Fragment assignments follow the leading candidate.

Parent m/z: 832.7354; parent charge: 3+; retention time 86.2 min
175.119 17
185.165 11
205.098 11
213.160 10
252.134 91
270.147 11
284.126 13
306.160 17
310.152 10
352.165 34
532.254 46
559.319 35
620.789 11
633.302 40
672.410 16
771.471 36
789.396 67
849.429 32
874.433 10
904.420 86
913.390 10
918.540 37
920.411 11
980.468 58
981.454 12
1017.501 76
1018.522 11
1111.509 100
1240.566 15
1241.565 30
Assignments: y1+ at 175.119, a2+ at 185.165, b2+ at 213.160, internal PAT-H2O at 252.134, internal PAT at 270.147, y2+ at 306.160, y4+ at 532.254, y5+ at 633.302, y7+ at 789.396, b10+ at 849.429, y8+ at 904.420, b11+ at 980.468, y19++ at 981.454, y9+ at 1017.501, b12+ at 1111.509
Suggested sequence: IVAGGHGEGAMMPATVLDGVTPEMR (0.90)
Mods: none
Elemental formula: C105H174N30O34S3
Calculated mass: 2495.1971 Da
Precursor error: -5.1 ppm
Cleavages seen: 12 of 24
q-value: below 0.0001
Protein match: Aldehyde dehydrogenase (Pden_0180, A1AYF2)
Taxon: Paracoccus denitrificans
Neutral mass: 2495.184 Da
Order taken from the database: I1-V2, A3-H6, G7-A10, P13-V16, G19-V20, P22-E23

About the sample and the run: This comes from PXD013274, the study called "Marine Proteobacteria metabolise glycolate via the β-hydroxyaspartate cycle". Taxon: Paracoccus denitrificans PD1222. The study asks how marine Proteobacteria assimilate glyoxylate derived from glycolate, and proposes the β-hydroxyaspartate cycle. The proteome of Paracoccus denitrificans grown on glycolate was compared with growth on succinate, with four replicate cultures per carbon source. Recorded for this sample: strain: PD1222; material: cells; time: mid-exponential phase; extract: SDS lysate, tryptic peptides (SP3). The digestion used trypsin. Mass spectrometer: Q Exactive.